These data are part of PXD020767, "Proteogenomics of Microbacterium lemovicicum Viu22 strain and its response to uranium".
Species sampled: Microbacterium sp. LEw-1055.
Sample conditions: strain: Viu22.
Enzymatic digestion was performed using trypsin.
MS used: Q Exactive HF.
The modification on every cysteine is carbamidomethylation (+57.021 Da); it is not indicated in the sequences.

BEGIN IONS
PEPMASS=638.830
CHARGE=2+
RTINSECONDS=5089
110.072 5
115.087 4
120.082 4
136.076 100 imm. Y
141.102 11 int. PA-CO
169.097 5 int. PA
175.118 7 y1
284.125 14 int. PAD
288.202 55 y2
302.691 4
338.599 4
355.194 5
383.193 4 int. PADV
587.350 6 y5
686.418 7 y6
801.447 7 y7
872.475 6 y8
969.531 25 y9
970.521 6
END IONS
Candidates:
1) GSYPADVLADIR	99%
PTMs: none; Chemical formula: C56H89N15O19; Calculated monoisotopic mass: 1275.6459 Da; Backbone bonds with an ion: 7 of 11; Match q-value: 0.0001; Residues the ladder does not order: G1-Y3, L8-D10